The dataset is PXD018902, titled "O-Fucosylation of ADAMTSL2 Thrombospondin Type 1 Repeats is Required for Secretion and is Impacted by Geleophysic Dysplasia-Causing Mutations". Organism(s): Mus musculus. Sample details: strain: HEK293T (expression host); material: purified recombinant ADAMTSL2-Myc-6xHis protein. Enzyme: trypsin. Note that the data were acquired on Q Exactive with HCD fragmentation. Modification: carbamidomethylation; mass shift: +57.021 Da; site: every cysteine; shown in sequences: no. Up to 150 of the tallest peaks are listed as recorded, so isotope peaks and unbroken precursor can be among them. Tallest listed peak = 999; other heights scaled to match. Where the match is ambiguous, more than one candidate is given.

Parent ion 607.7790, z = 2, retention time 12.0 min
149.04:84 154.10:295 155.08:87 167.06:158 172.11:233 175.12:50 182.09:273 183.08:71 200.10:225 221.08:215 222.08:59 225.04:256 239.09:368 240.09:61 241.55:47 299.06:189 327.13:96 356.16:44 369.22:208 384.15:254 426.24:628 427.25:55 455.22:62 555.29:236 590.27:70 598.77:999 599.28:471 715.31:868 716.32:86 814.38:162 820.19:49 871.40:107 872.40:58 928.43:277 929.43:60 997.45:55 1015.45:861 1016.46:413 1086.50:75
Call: QASGGVCEGPPR
Chance of being right: 0.99
Error: -6.2 ppm; Explained intensity: 78%; Backbone bonds with an ion: 10 of 11; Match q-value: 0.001; Protein: ADAMTS-like protein 2 (Adamtsl2, Q7TSK7); Residues: 416-427; Organism: Mus musculus; Observed mass: 1213.543 Da; Residues the ladder does not order: none
Peak assignments: 155.08 (internal GP) | 172.11 (a2) | 175.12 (y1) | 182.09 (b2-H2O) | 183.08 (b2-NH3) | 200.10 (b2) | 327.13 (b4-NH3) | 369.22 (y3) | 384.15 (b5-NH3) | 426.24 (y4) | 427.25 (y4 isotope) | 555.29 (y5) | 598.77 (parent-H2O^2) | 599.28 (parent-H2O^2 isotope) | 715.31 (y6) | 716.32 (y6 isotope) | 814.38 (y7) | 871.40 (y8) | 872.40 (y8 isotope) | 928.43 (y9) | 929.43 (y9 isotope) | 997.45 (y10-H2O) | 1015.45 (y10) | 1016.46 (y10 isotope) | 1086.50 (y11)